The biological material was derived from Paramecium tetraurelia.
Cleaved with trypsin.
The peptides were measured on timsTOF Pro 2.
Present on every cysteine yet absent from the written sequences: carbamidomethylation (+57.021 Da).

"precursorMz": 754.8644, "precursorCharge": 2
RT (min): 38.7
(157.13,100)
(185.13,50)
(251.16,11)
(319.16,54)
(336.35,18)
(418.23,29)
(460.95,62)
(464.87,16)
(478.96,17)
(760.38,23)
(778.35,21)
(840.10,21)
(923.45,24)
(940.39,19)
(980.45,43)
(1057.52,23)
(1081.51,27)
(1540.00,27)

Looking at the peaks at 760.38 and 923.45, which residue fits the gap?
The match is tyrosine (Y): gap 163.07, residue mass 163.06.

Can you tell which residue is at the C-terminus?
K = lysine.

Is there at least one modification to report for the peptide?
Negative.

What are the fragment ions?
* 319.16 = y_3
* 418.23 = y_4
* 760.38 = y_7
* 923.45 = y_8
* 1081.51 = y_10
* 185.13 = b_2
* 157.13 = a_2

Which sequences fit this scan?
  ALENTGYDQVVGDK - firm